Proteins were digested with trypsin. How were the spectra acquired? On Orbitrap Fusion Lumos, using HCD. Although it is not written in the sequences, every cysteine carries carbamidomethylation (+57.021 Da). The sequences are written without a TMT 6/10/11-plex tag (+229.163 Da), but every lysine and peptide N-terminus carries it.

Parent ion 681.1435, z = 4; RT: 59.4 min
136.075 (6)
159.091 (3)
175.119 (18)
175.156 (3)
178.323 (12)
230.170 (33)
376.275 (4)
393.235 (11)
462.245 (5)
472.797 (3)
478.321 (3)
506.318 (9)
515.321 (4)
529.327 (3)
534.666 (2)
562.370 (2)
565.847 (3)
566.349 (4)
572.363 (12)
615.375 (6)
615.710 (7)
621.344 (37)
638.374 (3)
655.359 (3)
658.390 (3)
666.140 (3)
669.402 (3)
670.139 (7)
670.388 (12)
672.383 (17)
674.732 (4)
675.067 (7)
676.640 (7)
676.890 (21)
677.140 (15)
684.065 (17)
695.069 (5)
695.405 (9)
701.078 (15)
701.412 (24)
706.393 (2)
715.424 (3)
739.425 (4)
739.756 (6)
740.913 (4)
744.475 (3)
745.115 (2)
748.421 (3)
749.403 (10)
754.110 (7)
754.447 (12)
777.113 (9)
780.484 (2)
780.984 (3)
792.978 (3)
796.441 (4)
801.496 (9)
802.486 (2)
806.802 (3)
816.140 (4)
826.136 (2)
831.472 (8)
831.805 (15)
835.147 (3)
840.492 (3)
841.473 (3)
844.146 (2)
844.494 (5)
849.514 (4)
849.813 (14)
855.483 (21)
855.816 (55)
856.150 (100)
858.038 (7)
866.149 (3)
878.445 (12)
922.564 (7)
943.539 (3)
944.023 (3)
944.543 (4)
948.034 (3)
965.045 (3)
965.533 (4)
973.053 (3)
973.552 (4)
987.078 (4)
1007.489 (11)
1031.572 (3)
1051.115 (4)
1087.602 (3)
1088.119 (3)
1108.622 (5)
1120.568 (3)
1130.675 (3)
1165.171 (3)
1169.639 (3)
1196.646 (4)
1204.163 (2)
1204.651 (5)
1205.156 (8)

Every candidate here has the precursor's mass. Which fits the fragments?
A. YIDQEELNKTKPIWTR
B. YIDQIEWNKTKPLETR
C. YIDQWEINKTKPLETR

YIDQEELNKTKPIWTR, listed as A. Count of matched b and y ions: 33 for A, 15 for B and 15 for C.

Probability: 99%
Peak annotations: [(136.08, "imm(Y)"), (159.09, "imm(W)"), (175.12, "y1"), (230.17, "intact tag"), (393.24, "b1"), (462.25, "y3"), (478.32, "a2"), (506.32, "b2"), (515.32, "y6++"), (534.67, "y9+++"), (565.85, "y7++"), (566.35, "y7++ isotope"), (572.36, "y10+++"), (615.38, "y11+++"), (615.71, "y11+++ isotope"), (621.34, "b3"), (655.36, "y5-NH3"), (658.39, "y12+++"), (672.38, "y5"), (676.64, "precursor-H2O++++"), (676.89, "precursor-NH3++++"), (677.14, "precursor-NH3++++ isotope"), (684.07, "b11+++"), (701.08, "y13+++"), (701.41, "y13+++ isotope"), (739.43, "y14+++"), (739.76, "y14+++ isotope"), (744.48, "y8++"), (749.40, "b4"), (754.11, "b13+++"), (754.45, "b13+++ isotope"), (777.11, "y15+++"), (792.98, "y9-NH3++"), (796.44, "b9++"), (801.50, "y9++"), (816.14, "b14+++"), (849.81, "b15+++"), (858.04, "y10++"), (878.45, "b5"), (922.56, "y11++"), (987.08, "y12++"), (1007.49, "b6"), (1051.12, "y13++"), (1108.62, "y14++"), (1120.57, "b7"), (1130.68, "y7"), (1165.17, "y15++")]